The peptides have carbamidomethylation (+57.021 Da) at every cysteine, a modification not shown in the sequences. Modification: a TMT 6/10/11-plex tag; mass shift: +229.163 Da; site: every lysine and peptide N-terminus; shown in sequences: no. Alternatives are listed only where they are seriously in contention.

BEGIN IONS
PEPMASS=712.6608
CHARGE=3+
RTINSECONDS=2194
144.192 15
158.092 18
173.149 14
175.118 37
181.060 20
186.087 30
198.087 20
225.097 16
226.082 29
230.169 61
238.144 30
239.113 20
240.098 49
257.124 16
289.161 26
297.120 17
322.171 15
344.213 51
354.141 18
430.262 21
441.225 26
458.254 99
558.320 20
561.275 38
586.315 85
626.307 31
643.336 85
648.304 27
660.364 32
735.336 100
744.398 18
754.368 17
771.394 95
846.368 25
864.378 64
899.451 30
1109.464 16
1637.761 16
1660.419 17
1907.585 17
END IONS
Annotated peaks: y1 +R at 175.118, y3 +GG at 289.161, y6 +GSQ at 561.275, y7 +S at 648.304, y8 +S at 735.336, y9 +E at 864.378, y11 +NM at 1109.464, b1 +N at 344.213, b2 +N at 458.254, b3 +Q at 586.315, b4 +G at 643.336, b5 +Q at 771.394, b6 +Q at 899.451, y1-17 at 158.092, y9-18 at 846.368, b2-17 at 441.225, b4-17 at 626.307, b5-17 at 754.368, a2 at 430.262, a3 at 558.320, internal QG at 186.087, internal QQ at 257.124, whole tag at 230.169
Candidate peptides:
1) NNQGQQQNMESSGSQGGR, 99%
Modified residues: only the fixed ones
Chemical formula: C78[13C]4H135N30[15N]O34S
Theoretical neutral mass: 2134.9613 Da
Matched intensity: 74%
Cleavages seen: 13 of 17
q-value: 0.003
Species: Homo sapiens
Observed mass: 2134.961 Da
Cleavage: one end was not made by the enzyme

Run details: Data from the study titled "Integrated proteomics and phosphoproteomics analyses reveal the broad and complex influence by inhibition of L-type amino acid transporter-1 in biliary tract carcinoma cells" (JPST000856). Material from Homo sapiens was analysed. Conditions of this sample: strain: KKU-055; material: biliary tract cancer cells; extract: whole proteome. The protein sample was treated with trypsin for digestion. Measurements were performed with Q Exactive as the instrument.